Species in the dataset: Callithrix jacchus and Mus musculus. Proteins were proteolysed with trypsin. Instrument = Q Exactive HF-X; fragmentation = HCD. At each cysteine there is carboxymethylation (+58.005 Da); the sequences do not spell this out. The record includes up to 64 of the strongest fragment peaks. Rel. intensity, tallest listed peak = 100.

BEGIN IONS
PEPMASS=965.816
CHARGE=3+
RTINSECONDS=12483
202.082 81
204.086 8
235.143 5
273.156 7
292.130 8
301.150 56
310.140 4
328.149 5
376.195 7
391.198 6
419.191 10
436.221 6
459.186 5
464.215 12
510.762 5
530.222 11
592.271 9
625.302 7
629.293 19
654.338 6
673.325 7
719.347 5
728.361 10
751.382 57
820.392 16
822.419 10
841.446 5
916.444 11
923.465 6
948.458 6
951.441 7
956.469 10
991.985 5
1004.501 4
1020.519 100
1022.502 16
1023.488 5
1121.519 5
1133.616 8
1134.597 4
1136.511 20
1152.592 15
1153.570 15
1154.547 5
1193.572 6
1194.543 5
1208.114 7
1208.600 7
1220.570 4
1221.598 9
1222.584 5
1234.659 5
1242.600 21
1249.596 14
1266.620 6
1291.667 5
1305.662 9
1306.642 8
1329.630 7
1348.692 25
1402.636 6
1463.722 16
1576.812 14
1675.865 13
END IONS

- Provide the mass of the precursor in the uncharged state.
  2894.426 Da, where the mass equals 3 times (m/z − 1.00728).

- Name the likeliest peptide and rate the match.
  SNVYQPTEMAVVLN[+0.9840]GGTIPTAPPSHTGR 0.99

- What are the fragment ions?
  1020.519 -> y10, 202.082 -> b2, 751.382 -> y7, 301.150 -> b3, 1348.692 -> y14, 629.293 -> internal PTEMAV, 1463.722 -> y15, 1152.592 -> y23(2+), 1576.812 -> y16, 1675.865 -> y17, 464.215 -> b4, 822.419 -> y8, 592.271 -> b5, 292.130 -> internal YQ, 1133.616 -> y11, 376.195 -> y7(2+), 273.156 -> a3, 1208.114 -> y24-NH3(2+), 654.338 -> y6, 923.465 -> y9, 436.221 -> a4, 391.198 -> internal VYQ, 1234.659 -> y12, 510.762 -> y10(2+), 328.149 -> internal PTE, 1291.667 -> y13, 310.140 -> internal PTE-H2O, 1220.570 -> b11

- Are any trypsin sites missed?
  None.

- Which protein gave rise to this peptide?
  G-protein coupled receptor family C group 5 member B (Gprc5b, Q923Z0, Mus musculus), residues 380 to 407; it is shared, with other genes numbering 1.